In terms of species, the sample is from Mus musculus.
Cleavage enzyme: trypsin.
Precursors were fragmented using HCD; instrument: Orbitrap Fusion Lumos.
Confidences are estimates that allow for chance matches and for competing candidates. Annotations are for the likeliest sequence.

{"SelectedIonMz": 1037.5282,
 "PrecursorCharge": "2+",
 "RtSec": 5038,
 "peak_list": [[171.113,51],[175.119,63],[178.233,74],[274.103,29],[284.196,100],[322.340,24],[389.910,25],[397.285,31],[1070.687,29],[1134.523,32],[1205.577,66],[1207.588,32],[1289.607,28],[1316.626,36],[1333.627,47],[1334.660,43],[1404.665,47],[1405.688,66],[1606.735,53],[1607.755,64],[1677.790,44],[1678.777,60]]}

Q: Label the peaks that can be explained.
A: b2 171.113, y1 175.119, ASD internal 274.103, b3 284.196, b4 397.285, y9 1134.523, y10 1205.577, y11-NH3 1316.626, y11 1333.627, y12 1404.665, y14 1606.735, y15 1677.790

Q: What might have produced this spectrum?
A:
1. AVLLASDAQAC[Carbamidomethyl]TLEEVVER (99%)

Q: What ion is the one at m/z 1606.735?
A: Peak at m/z 1606.735, assigned y14: the last 14 residues (SDAQACTLEEVVER), charge 1+.

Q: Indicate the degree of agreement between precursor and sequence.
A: m/z (calc) = 1037.5279; error = +0.3 ppm.